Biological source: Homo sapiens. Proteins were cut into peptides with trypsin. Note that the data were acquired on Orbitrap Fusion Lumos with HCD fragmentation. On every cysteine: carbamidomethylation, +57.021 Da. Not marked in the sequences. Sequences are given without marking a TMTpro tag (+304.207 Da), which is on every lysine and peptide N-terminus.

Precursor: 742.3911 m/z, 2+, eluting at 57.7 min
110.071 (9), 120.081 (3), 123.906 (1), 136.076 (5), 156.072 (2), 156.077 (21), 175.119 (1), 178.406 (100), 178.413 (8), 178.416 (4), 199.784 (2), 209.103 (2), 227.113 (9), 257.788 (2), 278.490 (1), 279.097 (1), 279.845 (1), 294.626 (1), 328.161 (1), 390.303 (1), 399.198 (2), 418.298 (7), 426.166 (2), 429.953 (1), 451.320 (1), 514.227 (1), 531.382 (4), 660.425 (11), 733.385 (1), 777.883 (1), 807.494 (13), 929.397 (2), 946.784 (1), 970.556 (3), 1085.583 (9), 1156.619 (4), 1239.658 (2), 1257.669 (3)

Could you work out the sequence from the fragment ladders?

The neutral mass calculated from the precursor m/z 742.3911 and charge 2+ is 1482.768 Da.

Take water plus a proton (19.018) as the start and read the y series from the C-terminus:
y1 156.077: +137.059 = H
y2 227.113: +71.036 = A
y3 328.161: +101.048 = T
y4 399.198: +71.037 = A
y5 514.227: +115.029 = D
Between the last y ion and the whole peptide (MH+): 969.55 = residues left unassigned

We read the b series from the N-terminus, starting from a proton (1.007):
b1 418.298: +417.291 = L/I with the terminal +304.21
b2 531.382: +113.084 = L/I
b3 660.425: +129.043 = E
b4 807.494: +147.069 = F
b5 970.556: +163.062 = Y
b6 1085.583: +115.027 = D
b7 1156.619: +71.036 = A
b8 1257.669: +101.050 = T
Between the last b ion and the whole peptide (MH+ - H2O): 208.10 = tentatively A + H, order unknown

The peptide LLEFYDATAH is the match, with a theoretical mass of 1482.768 Da. The ladders do not distinguish L from I.

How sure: high
Identified fragments: 156.077 (y1), 807.494 (b4), 660.425 (b3), 227.113 (y2), 1085.583 (b6), 110.071 (Imm-H), 418.298 (b1), 136.076 (Imm-Y), 1156.619 (b7), 531.382 (b2), 1257.669 (b8), 970.556 (b5), 120.081 (Imm-F), 1239.658 (b8-H2O), 399.198 (y4), 426.166 (int. FYD), 209.103 (y2-H2O), 390.303 (a1), 279.097 (int. YD), 514.227 (y5), 328.161 (y3), 733.385 (precursor-H2O²⁺)